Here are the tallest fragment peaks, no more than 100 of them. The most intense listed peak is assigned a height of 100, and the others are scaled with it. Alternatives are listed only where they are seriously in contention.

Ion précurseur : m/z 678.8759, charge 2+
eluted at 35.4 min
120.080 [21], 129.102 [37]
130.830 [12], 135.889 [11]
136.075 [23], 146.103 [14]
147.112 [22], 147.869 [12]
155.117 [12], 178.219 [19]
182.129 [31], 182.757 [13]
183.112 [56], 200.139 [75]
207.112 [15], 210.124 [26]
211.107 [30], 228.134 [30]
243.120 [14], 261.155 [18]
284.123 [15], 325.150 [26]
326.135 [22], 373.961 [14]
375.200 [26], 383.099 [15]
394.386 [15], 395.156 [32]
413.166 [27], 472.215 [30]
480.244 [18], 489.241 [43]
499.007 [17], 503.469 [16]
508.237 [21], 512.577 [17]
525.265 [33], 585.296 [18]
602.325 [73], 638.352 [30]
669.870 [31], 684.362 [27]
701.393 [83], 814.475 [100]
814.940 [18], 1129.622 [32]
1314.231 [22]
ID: QVDSLIVINNNK, high, 99%
Modifications: none
Chemical formula: C58H101N17O20
Calculated monoisotopic mass: 1355.7409 Da
Matched intensity: 64%
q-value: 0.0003
From protein: Cell division protein FtsZ (ftsZ, A5FIX1)
Protein positions: 166-177
Observed mass: 1355.737 Da
Order not shown by the fragments: Q1-V2, D3-L5
Peak labels:
147.11: y1
261.16: y2
375.20: y3
489.24: y4
602.33: y5
701.39: y6
814.48: y7
1129.62: y10
228.13: b2
129.10: y1-H2O
472.22: y4-NH3
585.30: y5-NH3
684.36: y6-NH3
210.12: b2-H2O
211.11: b2-NH3
325.15: b3-H2O
326.14: b3-NH3
413.17: b4-NH3
525.27: b5-H2O
638.35: b6-H2O
200.14: a2
669.87: prec-H2O^2

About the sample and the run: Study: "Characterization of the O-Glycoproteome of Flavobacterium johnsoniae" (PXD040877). The sample derives from Flavobacterium johnsoniae UW101. Conditions of this sample: strain: UW101; extract: SDS-PAGE gel bands, trypsin digest. The protein sample was treated with trypsin for digestion. The peptides were measured on Orbitrap Fusion Lumos.